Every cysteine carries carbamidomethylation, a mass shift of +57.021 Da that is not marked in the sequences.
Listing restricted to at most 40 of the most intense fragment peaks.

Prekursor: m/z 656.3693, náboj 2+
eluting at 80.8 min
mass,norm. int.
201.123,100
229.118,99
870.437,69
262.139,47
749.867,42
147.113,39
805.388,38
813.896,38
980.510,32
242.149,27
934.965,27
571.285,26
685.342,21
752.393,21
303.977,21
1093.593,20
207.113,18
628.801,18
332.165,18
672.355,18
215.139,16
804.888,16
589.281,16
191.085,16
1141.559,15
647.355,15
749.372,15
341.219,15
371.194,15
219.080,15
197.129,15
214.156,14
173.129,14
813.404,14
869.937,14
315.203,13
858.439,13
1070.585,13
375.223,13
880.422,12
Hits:
  QIVLWVEEPAK, 99%
Mods: none
Theoretical neutral mass: 1310.7234 Da
Error: +0.5 ppm
Intensity explained: 29%
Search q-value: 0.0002
From protein: Probable ATP-dependent RNA helicase DDX59 (DDX59, A0A3Q1NMG4)
Residues: 420-430
Taxon: Bos taurus
Observed mass: 1310.724 Da
Fragment matches:
mz,ion
147.113,y1
201.123,y2-NH3
214.156,a2
242.149,b2
315.203,y3
341.219,b3
647.355,p-H2O²⁺
672.355,y6
858.439,y7
980.510,b8-NH3
1070.585,y9

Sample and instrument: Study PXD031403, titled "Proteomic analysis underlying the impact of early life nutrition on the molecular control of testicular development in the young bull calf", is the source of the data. Sample origin: Bos taurus. The digesting enzyme was trypsin. Fragmentation was carried out by HCD, with Q Exactive as the instrument.